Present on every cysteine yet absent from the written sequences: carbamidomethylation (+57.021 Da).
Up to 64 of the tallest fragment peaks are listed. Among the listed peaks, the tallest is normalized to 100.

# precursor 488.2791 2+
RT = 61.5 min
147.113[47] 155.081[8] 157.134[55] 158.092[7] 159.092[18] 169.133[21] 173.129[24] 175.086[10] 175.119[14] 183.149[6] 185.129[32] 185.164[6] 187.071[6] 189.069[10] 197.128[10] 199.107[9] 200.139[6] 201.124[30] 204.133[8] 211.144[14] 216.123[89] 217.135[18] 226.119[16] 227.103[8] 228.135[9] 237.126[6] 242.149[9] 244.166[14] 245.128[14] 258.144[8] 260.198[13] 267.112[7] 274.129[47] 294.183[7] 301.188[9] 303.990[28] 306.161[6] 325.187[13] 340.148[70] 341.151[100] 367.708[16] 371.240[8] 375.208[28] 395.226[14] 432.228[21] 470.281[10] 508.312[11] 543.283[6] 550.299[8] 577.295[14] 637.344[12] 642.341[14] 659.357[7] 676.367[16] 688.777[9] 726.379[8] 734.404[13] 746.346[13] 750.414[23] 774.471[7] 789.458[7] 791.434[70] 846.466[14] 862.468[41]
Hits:
1) LAGPELFTK, secure
Modifications: none; Monoisotopic mass: 974.5437 Da; Matched intensity: 28%; Bond coverage: 7 of 8; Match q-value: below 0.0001; Source protein: Zinc finger CCCH-type containing 13 (ZC3H13, A0AAA9TT40); Protein's organism: Bos taurus; Observed mass: 974.544 Da
Fragment ions:
147.11 y1
157.13 a2
185.13 b2
226.12 int AGP
242.15 b3
367.71 y6++
395.23 y3
508.31 y4
637.34 y5
734.40 y6
791.43 y7
862.47 y8

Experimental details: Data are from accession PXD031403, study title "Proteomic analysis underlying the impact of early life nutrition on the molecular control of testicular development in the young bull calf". The sample originates from Bos taurus. The sample: material: testes parenchyma. The protease here was trypsin. The instrument was Q Exactive, and the fragmentation method was HCD.